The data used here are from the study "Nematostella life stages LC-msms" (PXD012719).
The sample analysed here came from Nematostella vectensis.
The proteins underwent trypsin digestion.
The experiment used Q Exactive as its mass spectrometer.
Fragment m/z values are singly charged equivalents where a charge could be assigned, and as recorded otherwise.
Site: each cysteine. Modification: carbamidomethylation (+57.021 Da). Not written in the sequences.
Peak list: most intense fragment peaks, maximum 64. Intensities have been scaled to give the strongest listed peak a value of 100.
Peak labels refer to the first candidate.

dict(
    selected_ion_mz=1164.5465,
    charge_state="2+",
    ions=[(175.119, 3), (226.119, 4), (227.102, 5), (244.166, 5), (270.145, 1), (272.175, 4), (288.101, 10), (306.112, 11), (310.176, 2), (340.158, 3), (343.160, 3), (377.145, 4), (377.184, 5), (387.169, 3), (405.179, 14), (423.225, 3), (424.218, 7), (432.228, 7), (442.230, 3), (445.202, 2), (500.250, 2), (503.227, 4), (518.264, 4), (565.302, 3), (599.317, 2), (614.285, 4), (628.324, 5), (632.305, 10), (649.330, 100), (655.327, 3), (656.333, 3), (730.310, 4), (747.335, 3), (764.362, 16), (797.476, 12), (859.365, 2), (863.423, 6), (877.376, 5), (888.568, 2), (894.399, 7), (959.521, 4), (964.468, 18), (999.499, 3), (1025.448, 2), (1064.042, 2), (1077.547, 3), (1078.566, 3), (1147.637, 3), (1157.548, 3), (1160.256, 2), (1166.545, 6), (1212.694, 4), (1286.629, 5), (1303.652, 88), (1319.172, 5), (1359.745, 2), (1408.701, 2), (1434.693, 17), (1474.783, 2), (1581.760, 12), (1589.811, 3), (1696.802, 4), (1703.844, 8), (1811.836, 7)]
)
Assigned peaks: 310.176: y2+ +YK, 424.218: y3+ +N, 649.330: y5+ +PQ, 764.362: y6+ +D, 863.423: y7+ +V, 964.468: y8+ +T, 1077.547: y9+ +I, 1303.652: y11+ +PE, 1434.693: y12+ +M, 1581.760: y13+ +F, 306.112: b3+ +SSM, 405.179: b4+ +V, 518.264: b5+ +L, 632.305: b6+ +N, 747.335: b7+ +D, 894.399: b8+ +F, 1025.448: b9+ +M, 1286.629: y11-NH3+, 288.101: b3-H2O+, 387.169: b4-H2O+, 500.250: b5-H2O+, 730.310: b7-NH3+, 877.376: b8-NH3+, 377.184: a4+, 226.119: internal PQ, 227.102: internal PE, 340.158: internal PQN, 343.160: internal LND, 377.145: internal NDF, 442.230: internal VLND, 503.227: internal PQNY, 655.327: internal PEITVD
Peptide matches:
1. SSMVLNDFMPEITVDPQNYK | 99%
Mass error: -1.3 ppm
Explained intensity: 76%
Cleavages seen: 14 of 19
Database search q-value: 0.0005
Taxon: Nematostella vectensis
Neutral mass: 2327.078 Da